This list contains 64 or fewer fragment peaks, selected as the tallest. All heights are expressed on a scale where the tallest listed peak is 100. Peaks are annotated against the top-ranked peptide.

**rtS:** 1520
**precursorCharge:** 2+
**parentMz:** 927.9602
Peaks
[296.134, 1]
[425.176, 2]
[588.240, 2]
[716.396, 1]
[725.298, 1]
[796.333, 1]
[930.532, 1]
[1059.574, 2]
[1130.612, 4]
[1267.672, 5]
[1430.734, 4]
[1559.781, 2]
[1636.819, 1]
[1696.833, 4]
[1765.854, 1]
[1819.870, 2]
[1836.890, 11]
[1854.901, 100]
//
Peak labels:
296.13	b3
425.18	b4
588.24	b5
716.40	y6
725.30	b6
796.33	b7
930.53	y8
1059.57	y9
1130.61	y10
1267.67	y11
1430.73	y12
1559.78	y13
1636.82	b14
1696.83	y14
1765.85	b15
1854.90	p
Sequences that fit:
- GTHEYHAETIKNVREA (0.99)
Modified residues: none; Monoisotopic mass: 1853.9020 Da; Error: +2.1 ppm; Cleavages seen: 10 of 15; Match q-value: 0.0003

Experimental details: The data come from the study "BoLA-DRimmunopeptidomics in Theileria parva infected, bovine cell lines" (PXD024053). Source organism: Bos taurus. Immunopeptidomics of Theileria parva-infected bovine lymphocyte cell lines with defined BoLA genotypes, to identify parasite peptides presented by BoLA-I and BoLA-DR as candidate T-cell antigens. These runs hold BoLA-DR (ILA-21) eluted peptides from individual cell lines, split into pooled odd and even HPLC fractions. The peptides were analyzed without enzymatic digestion.